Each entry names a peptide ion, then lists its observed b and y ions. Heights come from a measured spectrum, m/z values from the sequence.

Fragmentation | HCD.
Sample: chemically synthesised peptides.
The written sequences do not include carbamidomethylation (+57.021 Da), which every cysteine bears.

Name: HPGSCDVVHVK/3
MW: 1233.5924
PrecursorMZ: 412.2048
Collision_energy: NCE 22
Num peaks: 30
147.113 11 y1
192.124 5 y3 2+
235.119 25 b2
241.658 8 y4 2+
246.181 15 y2
270.105 4 b5 2+
291.192 18 y5 2+
292.140 2 b3
327.619 13 b6 2+
348.706 3 y6 2+
377.153 3 b7 2+
379.172 11 b4
383.240 33 y3
426.687 8 b8 2+
428.721 5 y7 2+
472.237 2 y8 2+
482.309 83 y4
495.217 17 b9 2+
500.748 9 y9 2+
539.203 12 b5
544.751 5 b10 2+
549.274 100 y10 2+
581.377 27 y5
654.230 60 b6
696.404 19 y6
753.298 14 b7
852.367 9 b8
856.435 1 y7
943.467 2 y8
1000.488 4 y9

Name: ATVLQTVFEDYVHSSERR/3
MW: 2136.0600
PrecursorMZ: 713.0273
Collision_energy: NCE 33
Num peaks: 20
166.114 1 y2 2+
173.092 18 b2
175.119 21 y1
272.160 15 b3
331.220 11 y2
385.245 7 b4
513.303 1 b5
517.262 36 y8 2+
574.776 11 y9 2+
639.297 9 y10 2+
712.831 57 y11 2+
713.419 26 b7
762.365 34 y12 2+
771.386 2 y6
812.889 100 y13 2+
876.919 76 y14 2+
933.461 71 y15 2+
982.995 22 y16 2+
1033.517 9 y8
1033.519 9 y17 2+

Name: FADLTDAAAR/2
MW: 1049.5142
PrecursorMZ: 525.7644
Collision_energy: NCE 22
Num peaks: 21
175.119 5 y1
219.113 100 b2
246.156 7 y2
302.656 1 y6 2+
317.193 9 y3
334.140 88 b3
359.198 2 y7 2+
388.230 16 y4
416.712 4 y8 2+
447.224 23 b4
452.230 3 y9 2+
503.257 49 y5
548.271 11 b5
604.305 98 y6
663.298 3 b6
717.389 26 y7
734.336 2 b7
805.373 1 b8
832.416 91 y8
876.410 1 b9
903.453 16 y9

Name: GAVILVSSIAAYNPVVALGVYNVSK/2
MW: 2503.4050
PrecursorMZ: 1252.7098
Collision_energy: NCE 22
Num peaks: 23
234.145 21 y2
333.213 11 y3
341.218 12 b4
447.256 20 y4
454.302 33 b5
553.371 50 b6
610.320 56 y5
640.403 25 b7
727.435 18 b8
766.409 62 y7
840.519 28 b9
879.493 22 y8
911.556 75 b10
950.531 62 y9
982.593 56 b11
1049.599 12 y10
1145.656 60 b12
1245.720 88 y12
1259.699 33 b13
1359.763 100 y13
1522.826 68 y14
1593.864 61 y15
1664.901 75 y16

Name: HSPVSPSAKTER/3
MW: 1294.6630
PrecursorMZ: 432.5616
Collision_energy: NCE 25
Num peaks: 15
225.098 59 b2
394.717 22 y7 2+
405.209 19 y3
421.219 10 b4
438.233 27 y8 2+
487.767 4 y9 2+
508.251 9 b5
533.304 11 y4
536.293 100 y10 2+
579.809 51 y11 2+
604.341 11 y5
691.373 9 y6
763.373 5 b8
788.426 24 y7
875.458 17 y8

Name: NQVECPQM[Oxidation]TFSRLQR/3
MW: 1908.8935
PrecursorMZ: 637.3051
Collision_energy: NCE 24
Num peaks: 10
175.119 3 y1
243.109 36 b2
342.177 12 b3
471.220 3 b4
640.332 31 y10 2+
720.348 29 y11 2+
784.869 83 y12 2+
834.403 100 y13 2+
898.433 2 y14 2+
1439.688 1 y11

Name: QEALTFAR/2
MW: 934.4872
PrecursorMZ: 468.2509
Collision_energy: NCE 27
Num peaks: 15
175.119 8 y1
246.156 10 y2
247.640 1 y4 2+
258.108 10 b2
304.182 3 y5 2+
329.146 6 b3
339.700 1 y6 2+
393.224 35 y3
442.230 1 b4
494.272 100 y4
543.277 1 b5
607.356 26 y5
678.393 49 y6
761.383 1 b7
807.436 6 y7

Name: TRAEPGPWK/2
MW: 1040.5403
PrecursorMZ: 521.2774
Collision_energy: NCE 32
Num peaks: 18
147.113 58 y1
258.156 4 b2
278.148 2 b5 2+
306.659 10 b6 2+
329.193 4 b3
333.192 8 y2
355.185 24 b7 2+
430.245 26 y3
448.225 7 b8 2+
458.236 71 b4
470.754 2 y8 2+
487.266 6 y4
555.289 6 b5
584.319 51 y5
612.310 100 b6
709.363 8 b7
784.399 8 y7
895.442 43 b8

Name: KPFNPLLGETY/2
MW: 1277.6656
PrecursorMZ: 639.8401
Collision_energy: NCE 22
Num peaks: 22
182.081 32 y1
226.155 2 b2
283.129 100 y2
349.205 1 b6 2+
373.223 3 b3
405.747 1 b7 2+
412.171 3 y3
434.258 1 b8 2+
469.193 9 y4
487.266 11 b4
498.779 16 b9 2+
549.303 62 b10 2+
582.277 10 y5
584.319 1 b5
695.361 1 y6
697.403 18 b6
792.414 11 y7
810.487 47 b7
867.509 11 b8
906.457 2 y8
996.551 86 b9
1097.599 28 b10

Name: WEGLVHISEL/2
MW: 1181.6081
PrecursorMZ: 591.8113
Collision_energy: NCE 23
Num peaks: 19
132.102 10 y1
261.145 5 y2
316.129 52 b2
348.177 6 y3
373.151 5 b3
461.261 3 y4
461.743 2 b8 2+
486.235 4 b4
526.264 20 b9 2+
585.303 4 b5
598.320 13 y5
697.388 12 y6
722.362 6 b6
810.472 3 y7
835.446 11 b7
867.493 100 y8
922.478 8 b8
996.536 25 y9
1051.521 17 b9

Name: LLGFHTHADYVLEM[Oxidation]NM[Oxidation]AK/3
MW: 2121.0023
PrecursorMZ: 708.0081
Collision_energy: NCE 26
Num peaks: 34
147.113 6 y1
218.150 6 y2
227.175 20 b2
284.197 4 b3
365.185 2 y3
378.157 3 y6 2+
403.719 4 b7 2+
431.265 1 b4
434.699 18 y7 2+
439.238 7 b8 2+
479.228 9 y4
484.233 2 y8 2+
496.751 46 b9 2+
568.324 3 b5
578.283 100 b10 2+
626.264 23 y5
627.817 70 b11 2+
684.359 17 b12 2+
748.880 12 b13 2+
755.306 56 y6
777.850 6 y13 2+
822.398 4 b14 2+
846.379 8 y14 2+
868.390 75 y7
879.419 2 b15 2+
919.914 6 y15 2+
948.424 59 y16 2+
967.459 14 y8
992.495 10 b9
1004.966 10 y17 2+
1130.522 8 y9
1155.558 13 b10
1245.549 5 y10
1254.627 15 b11

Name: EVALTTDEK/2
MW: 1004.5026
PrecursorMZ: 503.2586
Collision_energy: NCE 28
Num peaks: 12
147.113 10 y1
229.118 21 b2
276.155 8 y2
300.155 8 b3
353.685 5 y6 2+
389.203 4 y7 2+
391.182 5 y3
438.737 3 y8 2+
492.230 24 y4
593.278 100 y5
706.362 31 y6
777.399 67 y7